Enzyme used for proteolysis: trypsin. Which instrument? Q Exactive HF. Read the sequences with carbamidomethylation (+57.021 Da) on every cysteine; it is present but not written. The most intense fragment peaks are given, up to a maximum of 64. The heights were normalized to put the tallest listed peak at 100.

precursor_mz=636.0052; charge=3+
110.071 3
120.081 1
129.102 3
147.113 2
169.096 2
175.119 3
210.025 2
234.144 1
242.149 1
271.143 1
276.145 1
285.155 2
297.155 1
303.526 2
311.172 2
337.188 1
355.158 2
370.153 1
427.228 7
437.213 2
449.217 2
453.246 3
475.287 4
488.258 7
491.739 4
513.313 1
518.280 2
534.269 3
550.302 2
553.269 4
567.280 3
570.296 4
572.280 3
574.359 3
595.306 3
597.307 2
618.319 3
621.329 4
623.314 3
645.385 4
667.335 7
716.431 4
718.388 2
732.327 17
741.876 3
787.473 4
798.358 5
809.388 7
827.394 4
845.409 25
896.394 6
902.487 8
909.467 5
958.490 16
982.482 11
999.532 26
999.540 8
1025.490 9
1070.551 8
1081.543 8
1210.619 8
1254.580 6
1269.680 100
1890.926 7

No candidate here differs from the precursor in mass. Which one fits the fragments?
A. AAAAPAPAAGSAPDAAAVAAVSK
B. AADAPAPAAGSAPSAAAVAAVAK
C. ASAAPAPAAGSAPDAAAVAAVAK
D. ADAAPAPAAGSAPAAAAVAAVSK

A (AAAAPAPAAGSAPDAAAVAAVSK). Matches (b and y ions) = 13 for A, 1 for B, 2 for C and 7 for D.

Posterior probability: 0.99
Fragment ions: {"y1-H2O": 129.102, "y1": 147.113, "y2": 234.144, "b4": 285.155, "b6": 453.246, "y5": 475.287, "b7": 550.302, "y13-H2O++": 570.296, "y6": 574.359, "b8": 621.329, "y7": 645.385, "y8": 716.431, "y17-H2O++": 718.388, "y9": 787.473, "y10": 902.487, "y22-NH3++": 909.467, "y11": 999.540}